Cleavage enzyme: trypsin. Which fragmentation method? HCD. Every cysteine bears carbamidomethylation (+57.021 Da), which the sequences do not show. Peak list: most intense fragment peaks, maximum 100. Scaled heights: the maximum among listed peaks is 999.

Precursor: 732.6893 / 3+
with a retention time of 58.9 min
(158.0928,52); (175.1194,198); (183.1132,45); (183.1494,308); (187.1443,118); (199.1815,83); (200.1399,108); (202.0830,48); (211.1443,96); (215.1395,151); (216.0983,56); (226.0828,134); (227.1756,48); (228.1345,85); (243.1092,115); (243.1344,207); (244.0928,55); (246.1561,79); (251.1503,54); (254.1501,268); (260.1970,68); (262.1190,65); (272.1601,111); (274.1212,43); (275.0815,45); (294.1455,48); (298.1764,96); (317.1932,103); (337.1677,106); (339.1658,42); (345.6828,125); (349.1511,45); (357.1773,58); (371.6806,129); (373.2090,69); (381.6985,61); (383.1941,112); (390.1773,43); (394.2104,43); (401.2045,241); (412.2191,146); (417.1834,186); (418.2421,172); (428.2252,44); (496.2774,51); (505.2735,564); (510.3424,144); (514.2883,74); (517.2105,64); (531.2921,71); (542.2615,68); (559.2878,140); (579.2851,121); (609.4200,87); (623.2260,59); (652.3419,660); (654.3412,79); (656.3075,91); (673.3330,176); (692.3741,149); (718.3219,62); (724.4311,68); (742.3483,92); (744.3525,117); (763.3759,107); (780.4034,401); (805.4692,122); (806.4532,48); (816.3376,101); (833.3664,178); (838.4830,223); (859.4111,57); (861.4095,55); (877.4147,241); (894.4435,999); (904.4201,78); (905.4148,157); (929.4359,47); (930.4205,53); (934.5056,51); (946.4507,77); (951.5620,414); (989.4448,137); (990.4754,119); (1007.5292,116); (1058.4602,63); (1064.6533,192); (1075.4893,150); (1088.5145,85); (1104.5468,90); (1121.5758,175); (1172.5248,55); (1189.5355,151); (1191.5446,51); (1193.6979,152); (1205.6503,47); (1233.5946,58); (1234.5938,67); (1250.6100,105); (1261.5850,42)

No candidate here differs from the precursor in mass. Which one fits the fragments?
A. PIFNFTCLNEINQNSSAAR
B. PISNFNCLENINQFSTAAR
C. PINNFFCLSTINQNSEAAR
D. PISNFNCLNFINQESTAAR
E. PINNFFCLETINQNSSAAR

Answer B: PISNFNCLENINQFSTAAR.

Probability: 99%
Ions assigned: 894.44 y8; 652.34 y6; 505.27 y5; 780.40 y7; 183.15 a2; 877.41 y8-NH3; 243.13 internal LE; 175.12 y1; 833.37 b7; 673.33 b6; 1121.58 y10; 418.24 y4; 1189.54 b10; 215.14 internal LE-CO; 1075.49 b9; 412.22 b4; 559.29 b5; 226.08 internal EN-H2O; 1007.53 y9; 243.11 internal NQ; 200.14 internal NI-CO; 763.38 y7-NH3; 1250.61 y11; 317.19 y3; 816.34 b7-NH3; 298.18 b3; 211.14 b2; 656.31 b6-NH3; 1104.55 y10-NH3; 228.13 internal NI; 246.16 y2; 946.45 b8; 531.29 a5; 542.26 b5-NH3; 1234.59 y11-NH3 iso1; 262.12 internal NF; 517.21 internal NCLE; 1058.46 b9-NH3; 381.70 y7-H2O²⁺; 1233.59 y11-NH3; 357.18 internal LEN; 216.10 internal EN-CO; 244.09 internal EN; 158.09 y1-NH3; 202.08 internal SN; 349.15 internal SNF; 275.08 internal NC; 390.18 internal NQF; 394.21 b4-H2O; 274.12 internal CL; 339.17 internal LEN-H2O